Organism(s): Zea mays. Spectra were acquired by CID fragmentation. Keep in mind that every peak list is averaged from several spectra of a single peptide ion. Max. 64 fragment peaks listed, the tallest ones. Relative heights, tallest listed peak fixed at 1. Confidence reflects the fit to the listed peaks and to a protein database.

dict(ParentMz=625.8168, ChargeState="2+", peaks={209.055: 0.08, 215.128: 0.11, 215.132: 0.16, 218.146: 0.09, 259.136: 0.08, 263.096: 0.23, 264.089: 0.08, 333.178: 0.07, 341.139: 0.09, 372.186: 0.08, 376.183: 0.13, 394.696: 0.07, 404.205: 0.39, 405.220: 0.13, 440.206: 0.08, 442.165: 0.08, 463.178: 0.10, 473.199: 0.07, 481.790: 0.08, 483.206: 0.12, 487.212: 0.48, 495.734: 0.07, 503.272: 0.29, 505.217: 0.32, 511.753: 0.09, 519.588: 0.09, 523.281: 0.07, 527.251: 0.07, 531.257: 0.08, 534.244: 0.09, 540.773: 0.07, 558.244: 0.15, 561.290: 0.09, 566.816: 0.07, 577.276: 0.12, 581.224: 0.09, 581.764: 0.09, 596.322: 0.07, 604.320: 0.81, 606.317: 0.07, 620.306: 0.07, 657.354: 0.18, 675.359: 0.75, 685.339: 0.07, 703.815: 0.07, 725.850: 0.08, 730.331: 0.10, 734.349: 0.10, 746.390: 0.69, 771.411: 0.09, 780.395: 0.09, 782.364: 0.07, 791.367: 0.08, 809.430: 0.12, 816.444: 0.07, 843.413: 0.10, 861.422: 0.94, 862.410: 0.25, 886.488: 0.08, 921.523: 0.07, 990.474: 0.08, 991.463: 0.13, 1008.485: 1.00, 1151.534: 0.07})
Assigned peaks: 218.146 (y2 +AK) | 333.178 (y3 +D) | 404.205 (y4 +A) | 503.272 (y5 +V) | 604.320 (y6 +T) | 675.359 (y7 +A) | 746.390 (y8 +A) | 861.422 (y9 +D) | 1008.485 (y10 +F) | 561.290 (y11++ +L) | 505.217 (b4) | 657.354 (y7-H2O) | 843.413 (y9-H2O) | 990.474 (y10-H2O) | 991.463 (y10-NH3) | 495.734 (y10-H2O++) | 372.186 (b3-H2O) | 487.212 (b4-H2O) | 558.244 (b5-H2O) | 730.331 (b7-H2O) | 215.132 (a2) | 263.096 (internal FD) | 376.183 (internal LFD)
Top hit: ELFDAATVADAK - secure
Theoretical neutral mass: 1249.6190 Da
Cleavages seen: 10 of 11
Residues whose order the peaks leave open: A11-K12